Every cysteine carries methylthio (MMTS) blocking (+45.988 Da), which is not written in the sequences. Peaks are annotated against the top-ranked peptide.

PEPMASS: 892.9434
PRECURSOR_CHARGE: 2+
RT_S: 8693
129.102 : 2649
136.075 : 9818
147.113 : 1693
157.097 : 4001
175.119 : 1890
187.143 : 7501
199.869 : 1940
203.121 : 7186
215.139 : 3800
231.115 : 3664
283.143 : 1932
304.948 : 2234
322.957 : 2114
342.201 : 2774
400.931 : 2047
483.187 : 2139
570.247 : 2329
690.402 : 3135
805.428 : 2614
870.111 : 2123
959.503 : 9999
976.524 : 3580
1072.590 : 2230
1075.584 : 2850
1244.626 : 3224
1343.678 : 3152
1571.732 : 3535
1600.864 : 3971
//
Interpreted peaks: 129.10 y1-H2O | 136.08 Y immonium | 147.11 y1 | 187.14 internal TL-CO | 203.12 a2 | 215.14 internal TL | 231.12 b2 | 483.19 internal YFGD | 690.40 y6 | 805.43 y7 | 959.50 y9 | 1072.59 y10 | 1244.63 y12
Peptide call: MVYFGDIGPN(deam)SETLLK (probable, 90%)
PTMs: deamidation on N10; Elemental formula: C81H125N17O26S; Theoretical neutral mass: 1783.8702 Da; Backbone bonds with an ion: 7 of 15; From protein: ATP-dependent permease PDR12 (PDR12, Q02785); Measured neutral mass: 1783.872 Da; Stretches of unproven order: M1-V2, Y3-F4, G5-D6, G8-P9, S11-L15

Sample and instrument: Derived from Saccharomyces cerevisiae. Conditions of this sample: material: whole cell lysate, affinity pulldown eluate; medium: YPD; time: mid-exponential phase. Cleavage enzyme: trypsin. Spectra from Q Exactive.